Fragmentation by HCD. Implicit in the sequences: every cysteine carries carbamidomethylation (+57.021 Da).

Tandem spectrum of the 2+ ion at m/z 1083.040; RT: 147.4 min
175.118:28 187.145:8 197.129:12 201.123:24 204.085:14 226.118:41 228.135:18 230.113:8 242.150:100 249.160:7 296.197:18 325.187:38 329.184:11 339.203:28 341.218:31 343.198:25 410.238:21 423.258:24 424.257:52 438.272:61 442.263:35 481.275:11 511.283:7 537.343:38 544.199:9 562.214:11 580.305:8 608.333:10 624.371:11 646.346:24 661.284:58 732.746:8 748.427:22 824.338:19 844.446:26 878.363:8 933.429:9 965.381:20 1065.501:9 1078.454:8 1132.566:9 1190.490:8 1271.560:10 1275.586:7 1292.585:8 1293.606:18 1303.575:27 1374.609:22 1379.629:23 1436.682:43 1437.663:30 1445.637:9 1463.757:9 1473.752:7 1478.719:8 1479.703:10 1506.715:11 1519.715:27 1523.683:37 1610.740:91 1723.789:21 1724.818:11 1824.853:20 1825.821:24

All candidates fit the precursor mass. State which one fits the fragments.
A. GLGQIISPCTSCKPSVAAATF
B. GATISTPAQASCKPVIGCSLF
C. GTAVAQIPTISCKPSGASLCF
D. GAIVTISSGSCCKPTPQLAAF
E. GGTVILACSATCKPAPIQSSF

D.

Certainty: 0.99
Fragment matches: 201.123 = int. VT, 226.118 = int. PQ, 242.150 = b3, 339.203 = int. PQL, 341.218 = b4, 410.238 = int. PQLA, 424.257 = b5-H2O, 442.263 = b5, 481.275 = int. PQLAA, 537.343 = b6-H2O, 608.333 = int. PTPQLA, 624.371 = b7-H2O, 646.346 = y6, 844.446 = y8, 1132.566 = y10, 1275.586 = y11-NH3, 1292.585 = y11, 1379.629 = y12, 1436.682 = y13, 1519.715 = b15, 1523.683 = y14, 1610.740 = y15, 1723.789 = y16, 1824.853 = y17